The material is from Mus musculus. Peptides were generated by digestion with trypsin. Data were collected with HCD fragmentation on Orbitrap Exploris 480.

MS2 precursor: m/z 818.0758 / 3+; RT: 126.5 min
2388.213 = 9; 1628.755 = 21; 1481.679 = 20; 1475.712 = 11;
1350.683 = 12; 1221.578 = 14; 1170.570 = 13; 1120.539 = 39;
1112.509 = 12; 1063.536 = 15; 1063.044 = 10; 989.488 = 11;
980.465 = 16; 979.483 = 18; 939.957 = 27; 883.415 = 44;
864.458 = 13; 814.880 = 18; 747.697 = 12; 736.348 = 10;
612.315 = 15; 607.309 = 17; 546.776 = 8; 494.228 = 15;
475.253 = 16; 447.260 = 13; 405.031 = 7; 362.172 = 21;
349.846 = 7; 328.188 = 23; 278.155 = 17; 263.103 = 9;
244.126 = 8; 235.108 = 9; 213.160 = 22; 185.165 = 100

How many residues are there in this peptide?
It has 20 residues.

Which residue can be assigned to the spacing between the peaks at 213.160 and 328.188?
Taking the difference yields 115.028, in agreement with aspartate (D), residue mass 115.027.

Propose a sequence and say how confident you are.
1) LVDFVIHFMEEIDKEISEMK 0.99

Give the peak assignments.
a2 = 185.165, b2 = 213.160, int. DF-CO = 235.108, int. DF = 263.103, y2 = 278.155, b3 = 328.188, int. VDF = 362.172, a4 = 447.260, b4 = 475.253, y4 = 494.228, y9++ = 546.776, y5 = 607.309, y6 = 736.348, y13++ = 814.880, y7 = 864.458, y14++ = 883.415, y15++ = 939.957, y8 = 979.483, y16-H2O++ = 980.465, y16++ = 989.488, y18++ = 1120.539, y12 = 1481.679, y13 = 1628.755

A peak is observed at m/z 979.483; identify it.
The ion y8 accounts for m/z 979.483: the last 8 residues (DKEISEMK), charge 1+.

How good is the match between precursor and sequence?
The calculated m/z equals 818.0761; accordingly, the error equals -0.4 ppm.